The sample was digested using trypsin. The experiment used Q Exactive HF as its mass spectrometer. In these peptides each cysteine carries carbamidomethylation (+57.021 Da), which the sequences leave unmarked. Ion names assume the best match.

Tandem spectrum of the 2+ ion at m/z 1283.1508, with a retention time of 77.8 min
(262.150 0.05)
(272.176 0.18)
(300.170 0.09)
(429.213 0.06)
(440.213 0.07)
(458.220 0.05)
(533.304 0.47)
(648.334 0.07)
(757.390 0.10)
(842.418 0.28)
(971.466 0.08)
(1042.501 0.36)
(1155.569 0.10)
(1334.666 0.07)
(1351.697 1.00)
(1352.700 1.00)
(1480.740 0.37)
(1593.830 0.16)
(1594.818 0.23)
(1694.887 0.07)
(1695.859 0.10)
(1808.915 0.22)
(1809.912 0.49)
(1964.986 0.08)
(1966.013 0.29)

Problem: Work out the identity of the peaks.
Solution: 262.150 is y2; 272.176 is a2; 300.170 is b2; 429.213 is b3; 533.304 is y5; 648.334 is y6; 757.390 is b7; 842.418 is y8; 971.466 is y9; 1042.501 is y10; 1155.569 is y11; 1334.666 is y13-NH3; 1351.697 is y13; 1352.700 is y13 isotope; 1480.740 is y14; 1593.830 is y15; 1594.818 is b15; 1694.887 is y16; 1808.915 is y17; 1964.986 is y19

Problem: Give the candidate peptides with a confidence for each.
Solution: WLETAGVNTLEPVIAEGHDGTISR 0.99

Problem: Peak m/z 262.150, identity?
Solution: m/z 262.150 = y2; the last 2 residues (SR), charge 1+.

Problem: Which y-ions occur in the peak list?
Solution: y2, y5, y6, y8, y9, y10, y11, y13, y14, y15, y16, y17 and y19.